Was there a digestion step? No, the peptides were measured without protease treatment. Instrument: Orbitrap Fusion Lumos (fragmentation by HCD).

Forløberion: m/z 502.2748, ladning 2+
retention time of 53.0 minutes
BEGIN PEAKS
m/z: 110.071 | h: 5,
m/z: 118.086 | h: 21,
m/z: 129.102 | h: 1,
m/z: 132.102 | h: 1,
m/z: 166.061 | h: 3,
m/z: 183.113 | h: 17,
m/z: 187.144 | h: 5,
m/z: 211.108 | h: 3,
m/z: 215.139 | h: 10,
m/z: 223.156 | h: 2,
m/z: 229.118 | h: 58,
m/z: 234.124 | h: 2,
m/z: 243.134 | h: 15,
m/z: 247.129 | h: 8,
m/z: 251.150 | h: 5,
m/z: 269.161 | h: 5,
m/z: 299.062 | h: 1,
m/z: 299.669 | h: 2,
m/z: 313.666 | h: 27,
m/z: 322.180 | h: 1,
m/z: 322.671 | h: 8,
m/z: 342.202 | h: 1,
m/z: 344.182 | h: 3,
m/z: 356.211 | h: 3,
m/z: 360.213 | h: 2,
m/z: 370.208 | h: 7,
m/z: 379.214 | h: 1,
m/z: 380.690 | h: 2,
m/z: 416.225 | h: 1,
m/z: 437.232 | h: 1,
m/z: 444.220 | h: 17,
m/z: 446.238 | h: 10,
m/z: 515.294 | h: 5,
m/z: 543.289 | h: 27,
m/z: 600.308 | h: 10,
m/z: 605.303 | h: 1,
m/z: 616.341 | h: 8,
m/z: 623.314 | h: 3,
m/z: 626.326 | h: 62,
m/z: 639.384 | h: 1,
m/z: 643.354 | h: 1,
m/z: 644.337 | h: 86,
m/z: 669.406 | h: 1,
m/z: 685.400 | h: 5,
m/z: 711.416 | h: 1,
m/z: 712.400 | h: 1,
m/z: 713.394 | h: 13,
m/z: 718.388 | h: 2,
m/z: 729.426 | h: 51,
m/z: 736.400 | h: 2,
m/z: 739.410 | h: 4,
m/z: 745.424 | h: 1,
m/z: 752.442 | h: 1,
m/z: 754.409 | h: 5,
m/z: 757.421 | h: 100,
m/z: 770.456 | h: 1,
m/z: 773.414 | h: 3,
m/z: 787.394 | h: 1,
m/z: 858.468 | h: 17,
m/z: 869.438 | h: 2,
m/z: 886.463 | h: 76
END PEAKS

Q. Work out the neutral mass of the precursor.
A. 1002.535 Da, i.e. (m/z − 1.00728) × 2.

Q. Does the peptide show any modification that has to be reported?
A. No, nothing to report.

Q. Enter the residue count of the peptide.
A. The peptide is 9 residues long.

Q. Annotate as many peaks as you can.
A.
y(1) 118.086
int TL-CO 187.144
int TL 215.139
y(2)-H2O 229.118
int LE 243.134
y(2) 247.129
b(6)-H2O++ 313.666
b(6)++ 322.671
y(3)-H2O 342.202
int TLE 344.182
y(3) 360.213
b(7)-H2O++ 370.208
b(7)++ 379.214
a(4) 416.225
b(4) 444.220
a(5) 515.294
b(5) 543.289
a(6) 616.341
b(6)-H2O 626.326
b(6) 644.337
a(7) 729.426
b(7)-H2O 739.410
b(7) 757.421
a(8) 858.468
b(8)-NH3 869.438
b(8) 886.463

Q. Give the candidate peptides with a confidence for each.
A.
#1 RSAEVTLEV	0.99